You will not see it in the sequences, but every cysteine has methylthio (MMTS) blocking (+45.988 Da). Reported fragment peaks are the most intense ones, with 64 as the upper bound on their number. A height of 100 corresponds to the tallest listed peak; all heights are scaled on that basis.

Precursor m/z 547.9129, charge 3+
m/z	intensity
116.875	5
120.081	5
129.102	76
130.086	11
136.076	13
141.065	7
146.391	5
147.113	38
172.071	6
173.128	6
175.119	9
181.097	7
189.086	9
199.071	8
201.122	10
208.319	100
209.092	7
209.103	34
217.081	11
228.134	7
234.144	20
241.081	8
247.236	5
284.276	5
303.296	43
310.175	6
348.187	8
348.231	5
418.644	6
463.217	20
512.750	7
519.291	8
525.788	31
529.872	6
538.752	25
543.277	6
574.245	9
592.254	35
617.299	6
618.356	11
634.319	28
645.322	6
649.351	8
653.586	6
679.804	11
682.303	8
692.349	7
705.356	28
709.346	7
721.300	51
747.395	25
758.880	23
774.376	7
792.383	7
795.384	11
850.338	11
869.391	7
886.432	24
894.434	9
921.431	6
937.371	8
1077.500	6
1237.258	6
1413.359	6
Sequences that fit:
  KYNLDASEEEDSNK (confidence 98%)
Chemical formula: C67H104N18O30; Share of listed intensity explained: 38%; Bond coverage: 9 of 13; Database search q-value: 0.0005; Taxon: Mus musculus; Residues the ladder does not order: K1-L4, S12-N13
Fragment matches:
- y1-H2O, 129.102
- y6, 721.300
- y1, 147.113
- y5, 592.254
- b5, 634.319
- b6, 705.356
- y4, 463.217
- immonium Y, 136.076
- y7, 850.338
- y1-NH3, 130.086
- y5-H2O, 574.245
- b4, 519.291
- y3, 348.187
- y8, 937.371
- b7-H2O, 774.376
- b7, 792.383
- b8, 921.431
- b5-NH3, 617.299

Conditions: Biological source: Mus musculus. The sample: strain: TSGFP trophoblast stem cell line; material: trophoblast stem cells; genotype: Tbl1x-3xFlag overexpression; treatment: PD0325901; dose: 3 µM; extract: anti-FLAG co-immunoprecipitation of nuclear extract, on-bead digest; method: Q Exactive HF. Peptides were produced with trypsin as the protease. Spectra were acquired by HCD fragmentation.